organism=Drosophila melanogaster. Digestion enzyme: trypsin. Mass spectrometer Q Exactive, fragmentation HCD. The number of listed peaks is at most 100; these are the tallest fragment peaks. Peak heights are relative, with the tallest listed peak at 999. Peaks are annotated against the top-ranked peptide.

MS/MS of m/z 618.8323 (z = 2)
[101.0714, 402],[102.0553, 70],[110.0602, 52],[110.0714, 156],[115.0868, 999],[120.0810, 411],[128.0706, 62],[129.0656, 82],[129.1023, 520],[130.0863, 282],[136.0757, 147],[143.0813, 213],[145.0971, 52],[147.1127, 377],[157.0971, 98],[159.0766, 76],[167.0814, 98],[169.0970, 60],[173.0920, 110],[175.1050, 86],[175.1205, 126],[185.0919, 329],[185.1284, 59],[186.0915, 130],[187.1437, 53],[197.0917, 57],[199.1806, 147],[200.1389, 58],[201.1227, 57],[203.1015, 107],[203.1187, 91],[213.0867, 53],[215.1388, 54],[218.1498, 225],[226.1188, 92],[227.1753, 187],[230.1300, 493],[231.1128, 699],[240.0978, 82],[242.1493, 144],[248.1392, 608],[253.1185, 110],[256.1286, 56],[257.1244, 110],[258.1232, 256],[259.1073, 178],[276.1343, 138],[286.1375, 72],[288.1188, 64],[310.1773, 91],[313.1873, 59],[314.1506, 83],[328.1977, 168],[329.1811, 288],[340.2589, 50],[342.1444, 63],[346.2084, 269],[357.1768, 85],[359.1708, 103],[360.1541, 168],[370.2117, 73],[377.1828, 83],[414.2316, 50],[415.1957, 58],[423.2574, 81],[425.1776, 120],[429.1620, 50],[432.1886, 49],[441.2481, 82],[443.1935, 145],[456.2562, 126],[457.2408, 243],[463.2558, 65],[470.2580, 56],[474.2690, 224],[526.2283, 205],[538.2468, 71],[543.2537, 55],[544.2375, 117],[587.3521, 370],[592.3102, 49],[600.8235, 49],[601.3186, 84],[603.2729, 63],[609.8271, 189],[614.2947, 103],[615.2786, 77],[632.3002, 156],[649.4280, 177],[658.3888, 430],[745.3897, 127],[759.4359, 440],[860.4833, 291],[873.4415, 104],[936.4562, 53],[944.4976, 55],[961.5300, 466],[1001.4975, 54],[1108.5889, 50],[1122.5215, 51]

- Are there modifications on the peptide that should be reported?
  No modification to report.

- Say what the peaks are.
  m/z 147.1127: y1 +K
m/z 218.1498: y2 +A
m/z 346.2084: y3 +Q
m/z 474.2690: y4 +Q
m/z 587.3521: y5 +L
m/z 658.3888: y6 +A
m/z 759.4359: y7 +T
m/z 860.4833: y8 +T
m/z 961.5300: y9 +T
m/z 276.1343: b2 +QF
m/z 377.1828: b3 +T
m/z 129.1023: y1-H2O
m/z 130.0863: y1-NH3
m/z 200.1389: y2-H2O
m/z 201.1227: y2-NH3
m/z 328.1977: y3-H2O
m/z 329.1811: y3-NH3
m/z 456.2562: y4-H2O
m/z 457.2408: y4-NH3
m/z 944.4976: y9-NH3
m/z 258.1232: b2-H2O
m/z 259.1073: b2-NH3
m/z 359.1708: b3-H2O
m/z 360.1541: b3-NH3
m/z 632.3002: b6-H2O
m/z 745.3897: b7-H2O
m/z 873.4415: b8-H2O
m/z 1001.4975: b9-H2O
m/z 101.0714: a1
m/z 248.1392: a2
m/z 609.8271: prec-H2O++
m/z 145.0971: TA-CO internal
m/z 173.0920: TA internal
m/z 185.0919: TT-H2O internal
m/z 185.1284: AL internal
m/z 203.1015: TT internal
m/z 242.1493: LQ internal
m/z 257.1244: QQ internal
m/z 313.1873: ALQ internal
m/z 414.2316: TALQ internal
m/z 441.2481: ALQQ internal
m/z 120.0810: immonium F

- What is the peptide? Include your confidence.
  QFTTTALQQAK - 0.99

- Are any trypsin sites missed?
  Missed sites: 0.

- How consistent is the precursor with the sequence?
  The deviation from the calculated m/z of 618.8328 is -0.8 ppm.

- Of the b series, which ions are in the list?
  b2 and b3.

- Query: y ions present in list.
  y1, y2, y3, y4, y5, y6, y7, y8 and y9.